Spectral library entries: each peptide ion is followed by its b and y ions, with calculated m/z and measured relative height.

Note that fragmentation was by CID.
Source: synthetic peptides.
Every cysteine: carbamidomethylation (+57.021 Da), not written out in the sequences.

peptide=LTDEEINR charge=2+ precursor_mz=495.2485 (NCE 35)
175.119 Th, 80 y1
215.139 Th, 230 b2
289.162 Th, 140 y2
330.166 Th, 60 b3
388.183 Th, 60 y6++
402.246 Th, 250 y3
438.707 Th, 150 y7++
459.209 Th, 130 b4
531.289 Th, 220 y4
588.251 Th, 120 b5
660.331 Th, 170 y5
701.335 Th, 80 b6
775.358 Th, 1000 y6
815.378 Th, 70 b7
876.406 Th, 150 y7

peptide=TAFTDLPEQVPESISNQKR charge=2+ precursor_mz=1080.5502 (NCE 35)
536.235 Th, 30 b5
545.315 Th, 20 y4
632.347 Th, 110 y5
649.319 Th, 50 b6
745.432 Th, 40 y6
746.372 Th, 20 b7
756.394 Th, 130 y13++
812.936 Th, 350 y14++
832.464 Th, 90 y7
870.450 Th, 30 y15++
875.415 Th, 10 b8
920.974 Th, 50 y16++
961.506 Th, 20 y8
994.508 Th, 70 y17++
1003.473 Th, 30 b9
1058.559 Th, 1000 y9
1102.542 Th, 100 b10
1157.627 Th, 140 y10
1285.686 Th, 70 y11
1414.729 Th, 30 y12
1415.669 Th, 20 b13
1511.781 Th, 500 y13
1624.865 Th, 30 y14
1739.892 Th, 10 y15

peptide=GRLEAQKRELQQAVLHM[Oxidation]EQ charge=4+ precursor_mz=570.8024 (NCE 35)
328.180 Th, 30 b6++
386.687 Th, 30 y6++
422.205 Th, 30 y7++
423.154 Th, 40 y3
437.249 Th, 60 b11+++
456.257 Th, 60 b4
470.278 Th, 40 b8++
479.936 Th, 140 b12+++
486.234 Th, 30 y8++
499.921 Th, 30 y12+++
503.615 Th, 370 b13+++
527.294 Th, 190 b5
534.799 Th, 540 b9++
536.637 Th, 250 b14+++
542.619 Th, 20 y13+++
550.264 Th, 150 y9++
560.213 Th, 90 y4
591.341 Th, 50 b10++
606.806 Th, 20 y10++
608.984 Th, 100 y15+++
620.018 Th, 120 b16+++
655.352 Th, 190 b6
669.030 Th, 270 b17+++
673.297 Th, 210 y5
689.693 Th, 30 y17+++
712.044 Th, 1000 b18+++
719.400 Th, 80 b12++
749.378 Th, 20 y12++
754.918 Th, 210 b13++
772.366 Th, 200 y6
783.447 Th, 20 b7
804.452 Th, 60 b14++
813.425 Th, 10 y13++
843.403 Th, 80 y7
860.995 Th, 50 b15++
971.461 Th, 20 y8

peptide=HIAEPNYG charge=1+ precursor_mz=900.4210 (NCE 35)
322.187 Th, 30 b3
353.146 Th, 60 y3
450.198 Th, 750 y4
451.230 Th, 1000 b4
548.283 Th, 30 b5
579.241 Th, 90 y5
650.278 Th, 120 y6
662.326 Th, 160 b6
763.362 Th, 60 y7
825.389 Th, 680 b7

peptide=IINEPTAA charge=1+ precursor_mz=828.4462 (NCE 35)
341.218 Th, 90 b3
359.193 Th, 650 y4
470.261 Th, 210 b4
488.235 Th, 60 y5
567.314 Th, 50 b5
602.278 Th, 190 y6
668.361 Th, 110 b6
715.362 Th, 20 y7
739.398 Th, 1000 b7

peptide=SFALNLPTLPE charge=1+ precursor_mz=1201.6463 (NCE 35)
556.298 Th, 170 y5
646.356 Th, 80 b6
669.382 Th, 40 y6
743.409 Th, 10 b7
844.456 Th, 60 b8
896.509 Th, 20 y8
957.540 Th, 1000 b9
1054.593 Th, 80 b10
1114.614 Th, 30 y10

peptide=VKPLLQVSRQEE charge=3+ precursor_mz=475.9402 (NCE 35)
148.060 Th, 90 y1
228.171 Th, 230 b2
276.199 Th, 80 b5++
277.103 Th, 30 y2
324.651 Th, 140 y5++
325.223 Th, 20 b3
340.229 Th, 650 b6++
374.185 Th, 380 y6++
389.763 Th, 620 b7++
405.162 Th, 40 y3
433.279 Th, 130 b8++
438.307 Th, 190 b4
494.757 Th, 70 y8++
511.329 Th, 140 b9++
551.392 Th, 260 b5
561.263 Th, 170 y4
575.359 Th, 150 b10++
599.825 Th, 790 y10++
639.880 Th, 740 b11++
648.295 Th, 1000 y5
663.872 Th, 190 y11++
679.450 Th, 250 b6
747.363 Th, 710 y6
778.519 Th, 70 b7
875.422 Th, 40 y7

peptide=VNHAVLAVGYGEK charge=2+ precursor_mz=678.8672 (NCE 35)
214.119 Th, 30 b2
276.155 Th, 30 y2
326.669 Th, 20 y6++
333.177 Th, 100 y3
351.178 Th, 180 b3
362.187 Th, 40 y7++
418.729 Th, 30 y8++
422.215 Th, 190 b4
431.251 Th, 50 b9++
468.263 Th, 20 y9++
496.240 Th, 70 y4
503.782 Th, 10 y10++
512.782 Th, 20 b10++
521.283 Th, 220 b5
541.293 Th, 30 b11++
553.262 Th, 250 y5
572.311 Th, 1000 y11++
605.814 Th, 40 b12++
629.333 Th, 200 y12++
634.367 Th, 260 b6
652.330 Th, 320 y6
705.404 Th, 110 b7
723.367 Th, 260 y7
804.473 Th, 150 b8
836.451 Th, 450 y8
861.494 Th, 50 b9
935.520 Th, 480 y9
1006.557 Th, 350 y10
1024.557 Th, 40 b10
1081.579 Th, 100 b11
1143.616 Th, 60 y11
1210.621 Th, 40 b12

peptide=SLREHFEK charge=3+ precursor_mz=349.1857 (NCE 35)
147.113 Th, 122 y1
201.123 Th, 41 b2
212.116 Th, 31 y3++
276.155 Th, 51 y2
280.645 Th, 102 y4++
312.167 Th, 521 b5++
357.224 Th, 31 b3
385.701 Th, 306 b6++
423.224 Th, 1000 y3
450.222 Th, 469 b7++
479.759 Th, 184 y7++
486.267 Th, 61 b4
560.283 Th, 10 y4
623.326 Th, 163 b5

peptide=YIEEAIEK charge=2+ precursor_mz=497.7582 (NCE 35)
276.155 Th, 20 y2
277.155 Th, 240 b2
389.239 Th, 20 y3
406.197 Th, 30 b3
460.277 Th, 30 y4
535.240 Th, 10 b4
589.319 Th, 90 y5
718.362 Th, 1000 y6
719.361 Th, 310 b6
831.446 Th, 40 y7
848.404 Th, 10 b7

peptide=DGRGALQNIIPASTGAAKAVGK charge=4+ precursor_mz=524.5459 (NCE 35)
204.134 Th, 10 y2
285.653 Th, 10 b6++
349.683 Th, 80 b7++
353.205 Th, 190 y12+++
374.240 Th, 10 y4
390.900 Th, 60 y13+++
406.704 Th, 130 b8++
445.259 Th, 30 y10++
457.215 Th, 20 b5
463.246 Th, 820 b9++
466.609 Th, 50 y15+++
480.777 Th, 30 y11++
502.335 Th, 40 y5
509.295 Th, 40 y16+++
529.304 Th, 80 y12++
546.989 Th, 20 y17+++
568.315 Th, 30 b11++
570.299 Th, 30 b6
573.372 Th, 20 y6
574.648 Th, 10 b18+++
585.846 Th, 1000 y13++
642.388 Th, 140 y14++
644.409 Th, 20 y7
647.349 Th, 10 b13++
650.357 Th, 20 b21+++
660.716 Th, 10 y21+++
698.358 Th, 50 b7
699.409 Th, 300 y15++
701.430 Th, 50 y8
802.478 Th, 20 y9
812.401 Th, 60 b8
889.510 Th, 40 y10
925.485 Th, 70 b9
960.547 Th, 10 y11
1038.569 Th, 20 b10

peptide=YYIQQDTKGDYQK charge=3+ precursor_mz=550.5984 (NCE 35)
327.134 Th, 170 b2
369.693 Th, 10 y6++
420.217 Th, 120 y7++
438.235 Th, 40 y3
440.218 Th, 30 b3
477.730 Th, 30 y8++
520.756 Th, 20 b8++
541.759 Th, 50 y9++
605.789 Th, 140 y10++
606.780 Th, 120 b10++
610.283 Th, 40 y5
662.331 Th, 1000 y11++
688.312 Th, 10 b11++
696.335 Th, 20 b5
743.862 Th, 290 y12++
752.341 Th, 50 b12++
811.362 Th, 40 b6
954.453 Th, 20 y8

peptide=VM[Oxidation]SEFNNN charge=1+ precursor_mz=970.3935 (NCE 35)
334.143 Th, 30 b3
361.147 Th, 150 y3
463.186 Th, 130 b4
508.215 Th, 400 y4
610.254 Th, 210 b5
637.258 Th, 30 y5
724.290 Th, 950 y6
838.340 Th, 1000 b7
871.325 Th, 110 y7